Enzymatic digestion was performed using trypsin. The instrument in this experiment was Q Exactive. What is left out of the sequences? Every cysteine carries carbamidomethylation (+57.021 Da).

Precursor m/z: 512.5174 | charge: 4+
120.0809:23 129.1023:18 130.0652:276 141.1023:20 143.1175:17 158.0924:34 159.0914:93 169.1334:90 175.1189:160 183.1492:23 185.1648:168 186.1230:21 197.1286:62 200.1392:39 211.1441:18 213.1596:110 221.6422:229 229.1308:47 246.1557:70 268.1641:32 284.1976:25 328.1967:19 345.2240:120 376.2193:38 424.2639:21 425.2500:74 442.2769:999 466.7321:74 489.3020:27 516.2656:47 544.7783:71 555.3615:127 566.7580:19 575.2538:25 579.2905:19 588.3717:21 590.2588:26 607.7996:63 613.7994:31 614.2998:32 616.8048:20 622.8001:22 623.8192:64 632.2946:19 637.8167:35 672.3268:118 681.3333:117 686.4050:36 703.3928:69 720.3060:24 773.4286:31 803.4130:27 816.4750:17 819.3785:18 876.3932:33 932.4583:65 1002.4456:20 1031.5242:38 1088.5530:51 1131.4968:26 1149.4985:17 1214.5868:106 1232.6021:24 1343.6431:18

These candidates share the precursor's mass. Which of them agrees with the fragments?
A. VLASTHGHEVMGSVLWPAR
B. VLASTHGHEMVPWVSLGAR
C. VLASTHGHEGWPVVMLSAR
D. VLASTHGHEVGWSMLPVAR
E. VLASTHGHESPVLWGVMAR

Candidate D.

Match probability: 99%
Matched peaks: 175.1189: y1; 246.1557: y2; 345.2240: y3; 442.2769: y4; 221.6422: y4²⁺; 555.3615: y5; 686.4050: y6; 773.4286: y7; 213.1596: b2; 284.1976: b3; 803.4130: b8; 932.4583: b9; 466.7321: b9²⁺; 1031.5242: b10; 516.2656: b10²⁺; 1088.5530: b11; 544.7783: b11²⁺; 637.8167: b12²⁺; 681.3333: b13²⁺; 158.0924: y1-NH3; 229.1308: y2-NH3; 328.1967: y3-NH3; 424.2639: y4-H2O; 425.2500: y4-NH3; 1343.6431: b13-H2O; 672.3268: b13-H2O²⁺; 185.1648: a2; 169.1334: internal PV-CO; 183.1492: internal LP-CO; 197.1286: internal PV; 211.1441: internal LP; 268.1641: internal PVA; 159.0914: Imm-W